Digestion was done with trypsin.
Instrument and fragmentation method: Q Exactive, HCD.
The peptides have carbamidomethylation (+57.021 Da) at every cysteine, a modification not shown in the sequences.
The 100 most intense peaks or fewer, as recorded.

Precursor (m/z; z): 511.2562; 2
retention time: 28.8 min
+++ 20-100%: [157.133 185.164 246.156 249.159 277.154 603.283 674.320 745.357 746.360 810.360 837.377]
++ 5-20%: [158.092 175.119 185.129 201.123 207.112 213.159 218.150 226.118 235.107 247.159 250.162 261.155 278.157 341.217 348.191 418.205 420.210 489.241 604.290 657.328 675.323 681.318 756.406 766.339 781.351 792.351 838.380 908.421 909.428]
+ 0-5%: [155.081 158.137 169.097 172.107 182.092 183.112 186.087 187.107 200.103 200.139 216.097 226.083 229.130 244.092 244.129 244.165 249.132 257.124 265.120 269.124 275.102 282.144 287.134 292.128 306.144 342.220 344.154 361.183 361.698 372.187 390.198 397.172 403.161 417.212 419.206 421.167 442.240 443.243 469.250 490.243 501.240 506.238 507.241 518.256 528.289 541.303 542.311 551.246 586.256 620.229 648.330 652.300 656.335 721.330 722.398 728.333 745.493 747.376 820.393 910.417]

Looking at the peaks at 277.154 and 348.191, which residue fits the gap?
Measured gap 71.037 versus residue mass 71.037: a match to alanine (A).

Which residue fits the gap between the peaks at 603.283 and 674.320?
For a gap of 71.037, the match is alanine (A), with residue mass 71.037.

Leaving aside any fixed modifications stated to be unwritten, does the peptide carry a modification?
No.

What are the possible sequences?
* LYAANAGDAR, probability 99%

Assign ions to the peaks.
- y(1) +R, 175.12
- y(2) +A, 246.16
- y(3) +D, 361.18
- y(4) +G, 418.21
- y(5) +A, 489.24
- y(6) +N, 603.28
- y(7) +A, 674.32
- y(8) +A, 745.36
- y(9) +Y, 908.42
- b(2) +LY, 277.15
- b(3) +A, 348.19
- y(1)-NH3, 158.09
- y(2)-NH3, 229.13
- y(3)-NH3, 344.15
- y(6)-NH3, 586.26
- y(8)-NH3, 728.33
- a(2), 249.16
- int(AN), 186.09
- int(YA-CO), 207.11
- int(YA), 235.11
- int(AGD), 244.09
- int(AAN), 257.12
- int(YAA), 306.14
- y(2) isotope, 247.16
- a(2) isotope, 250.16
- b(2) isotope, 278.16
- y(4) isotope, 419.21
- y(5) isotope, 490.24
- y(6) isotope, 604.29
- y(7) isotope, 675.32
- y(8) isotope, 746.36
- y(9) isotope, 909.43

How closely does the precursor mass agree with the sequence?
The mass error is -1.0 ppm, as the calculated m/z is 511.2567.

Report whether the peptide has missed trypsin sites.
It has none.

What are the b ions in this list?
b2 and b3.

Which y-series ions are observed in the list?
y1, y2, y3, y4, y5, y6, y7, y8 and y9.